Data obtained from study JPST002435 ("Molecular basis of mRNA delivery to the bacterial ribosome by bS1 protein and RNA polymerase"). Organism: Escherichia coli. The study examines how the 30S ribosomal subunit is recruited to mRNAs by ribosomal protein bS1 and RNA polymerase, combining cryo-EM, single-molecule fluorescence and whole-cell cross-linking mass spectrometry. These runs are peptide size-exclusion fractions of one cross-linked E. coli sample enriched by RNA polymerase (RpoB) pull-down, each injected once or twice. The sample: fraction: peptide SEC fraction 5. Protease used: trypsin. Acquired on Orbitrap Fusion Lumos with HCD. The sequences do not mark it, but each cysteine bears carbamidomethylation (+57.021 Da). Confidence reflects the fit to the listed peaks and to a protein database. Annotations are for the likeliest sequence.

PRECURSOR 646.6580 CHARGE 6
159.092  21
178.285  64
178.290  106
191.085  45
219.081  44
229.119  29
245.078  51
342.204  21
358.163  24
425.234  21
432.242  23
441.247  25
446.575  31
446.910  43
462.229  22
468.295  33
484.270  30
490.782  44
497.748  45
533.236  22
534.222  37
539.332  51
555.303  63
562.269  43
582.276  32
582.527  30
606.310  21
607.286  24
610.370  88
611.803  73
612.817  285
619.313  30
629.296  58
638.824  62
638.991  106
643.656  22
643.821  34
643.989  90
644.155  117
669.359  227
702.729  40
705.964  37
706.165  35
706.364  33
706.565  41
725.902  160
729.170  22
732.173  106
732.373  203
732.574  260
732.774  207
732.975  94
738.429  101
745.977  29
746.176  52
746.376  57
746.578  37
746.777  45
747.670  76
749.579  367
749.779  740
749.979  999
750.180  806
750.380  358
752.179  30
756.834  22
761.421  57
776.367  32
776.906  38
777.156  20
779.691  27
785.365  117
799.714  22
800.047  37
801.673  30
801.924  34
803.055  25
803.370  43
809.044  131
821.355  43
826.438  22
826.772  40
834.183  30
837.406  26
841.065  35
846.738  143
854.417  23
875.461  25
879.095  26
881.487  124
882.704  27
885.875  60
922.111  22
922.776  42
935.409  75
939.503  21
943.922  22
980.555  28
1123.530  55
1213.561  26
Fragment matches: {"y4": 468.295, "y5": 539.332, "y6": 610.370, "y7": 738.429, "y8": 881.487, "y8++": 441.247, "y9": 980.555, "y9++": 490.782, "y10++": 555.303, "y11++": 612.817, "y12++": 669.359, "y12+++": 446.575, "y13++": 725.902, "y13+++": 484.270, "y14++": 761.421, "y17++": 939.503, "y22+++": 826.438, "y23+++": 875.461, "b2": 219.081, "b10++": 533.236, "b13++": 756.834, "b14++": 821.355, "b15++": 885.875, "b16++": 935.409, "b19+++": 747.670, "b20+++": 785.365, "b21+++": 809.044, "b22+++": 846.738, "b24+++": 922.776, "y8-H2O++": 432.242, "a2": 191.085, "parent-H2O^6": 643.656, "parent-NH3^6": 643.821, "internal LLD": 342.204, "internal EEV": 358.163, "imm W": 159.092, "y12+++ isotope": 446.910, "parent-NH3^6 isotope": 643.989, "parent-NH3^6 2nd isotope": 644.155, "y22+++ isotope": 826.772}
Peptide: MSMGHEVVGHWFNEEVKENLALLDEVE[+14.0157]QAAHALK
Confidence in the match: probable
Molecular formula: C171H264N46O53S2 | Explained intensity: 31% | Backbone bonds with an ion: 21 of 33 | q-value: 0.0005 | Source protein: UPF0231 protein YacL (yacL, P0A8E6) | Observed mass: 3873.904 Da